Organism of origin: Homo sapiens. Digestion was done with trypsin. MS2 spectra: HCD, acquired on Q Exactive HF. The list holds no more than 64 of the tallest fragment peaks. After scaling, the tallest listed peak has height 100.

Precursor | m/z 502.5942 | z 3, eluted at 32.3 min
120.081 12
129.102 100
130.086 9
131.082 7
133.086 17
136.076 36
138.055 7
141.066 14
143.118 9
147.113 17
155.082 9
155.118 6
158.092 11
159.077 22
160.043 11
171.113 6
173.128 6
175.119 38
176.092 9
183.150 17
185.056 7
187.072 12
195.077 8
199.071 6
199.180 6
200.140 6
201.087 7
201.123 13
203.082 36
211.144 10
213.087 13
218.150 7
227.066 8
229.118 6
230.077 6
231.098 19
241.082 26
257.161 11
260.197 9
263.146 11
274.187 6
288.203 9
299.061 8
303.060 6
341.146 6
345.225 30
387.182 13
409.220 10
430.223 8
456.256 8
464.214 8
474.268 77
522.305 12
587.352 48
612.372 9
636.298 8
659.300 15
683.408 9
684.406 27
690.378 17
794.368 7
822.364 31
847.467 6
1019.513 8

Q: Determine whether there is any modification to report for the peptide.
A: No modifications to list.

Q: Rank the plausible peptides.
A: GETAKGDYPLEAVR - 0.99

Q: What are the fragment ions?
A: [(175.119, "y1"), (274.187, "y2"), (345.225, "y3"), (474.268, "y4"), (587.352, "y5"), (684.406, "y6"), (847.467, "y7"), (1019.513, "y9"), (187.072, "b2"), (659.300, "b7"), (822.364, "b8"), (158.092, "y1-NH3"), (257.161, "y2-NH3"), (456.256, "y4-H2O"), (341.146, "b4-H2O"), (159.077, "a2"), (794.368, "a8"), (143.118, "internal AV-CO"), (171.113, "internal AV"), (183.150, "internal PL-CO"), (200.140, "internal AK"), (201.087, "internal EA"), (211.144, "internal PL"), (213.087, "internal ET-H2O"), (231.098, "internal ET"), (464.214, "internal KGDY"), (136.076, "Imm-Y")]

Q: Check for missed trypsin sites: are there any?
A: 1, namely after K5.

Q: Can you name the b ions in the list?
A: b2, b7 and b8.